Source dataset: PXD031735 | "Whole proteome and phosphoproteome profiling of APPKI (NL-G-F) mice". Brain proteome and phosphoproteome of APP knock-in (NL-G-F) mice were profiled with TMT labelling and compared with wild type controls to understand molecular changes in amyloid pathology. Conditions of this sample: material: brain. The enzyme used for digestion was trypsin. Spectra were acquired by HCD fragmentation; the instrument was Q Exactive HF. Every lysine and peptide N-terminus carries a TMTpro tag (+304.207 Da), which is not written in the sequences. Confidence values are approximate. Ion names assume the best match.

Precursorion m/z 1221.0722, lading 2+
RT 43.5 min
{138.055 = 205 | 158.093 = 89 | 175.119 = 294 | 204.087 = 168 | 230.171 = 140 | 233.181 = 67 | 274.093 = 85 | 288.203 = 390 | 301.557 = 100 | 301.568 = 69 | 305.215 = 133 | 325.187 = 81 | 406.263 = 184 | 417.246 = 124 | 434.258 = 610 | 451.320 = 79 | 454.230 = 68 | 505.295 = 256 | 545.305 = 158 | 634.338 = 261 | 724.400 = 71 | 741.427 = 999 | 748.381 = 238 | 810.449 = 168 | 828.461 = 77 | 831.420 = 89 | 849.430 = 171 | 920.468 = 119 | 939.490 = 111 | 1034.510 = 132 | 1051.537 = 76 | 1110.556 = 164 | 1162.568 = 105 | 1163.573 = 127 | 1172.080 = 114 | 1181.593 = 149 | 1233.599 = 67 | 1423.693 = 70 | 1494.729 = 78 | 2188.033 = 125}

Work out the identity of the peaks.
y1 (175.119), y2 (288.203), y3 (417.246), y4 (545.305), y6 (741.427), b1 (434.258), b2 (505.295), b3 (634.338), b4 (748.381), b5 (849.430), b6 (920.468), b7 (1034.510), b8 (1162.568), b9 (1233.599), y1-NH3 (158.093), y6-NH3 (724.400), y7-H3PO4 (810.449), y8-H3PO4 (939.490), y10-H3PO4 (1110.556), y11-H3PO4 (1181.593), y13-H3PO4 (1423.693), y14-H3PO4 (1494.729), b5-H2O (831.420), a1 (406.263), precursor-H3PO4++ (1172.080), int PVQ (325.187), int PVQE (454.230), tag ion (305.215), b8 iso1 (1163.573)

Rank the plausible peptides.
EAENTANQAGNES(ph)PVQELR [0.99]

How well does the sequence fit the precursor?
+4.4 ppm, based on a calculated m/z of 1221.0669.

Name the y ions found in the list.
y1, y2, y3, y4 and y6.

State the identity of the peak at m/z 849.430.
What appears at m/z 849.430 is b5, namely the first 5 residues (EAENT), charge 1+.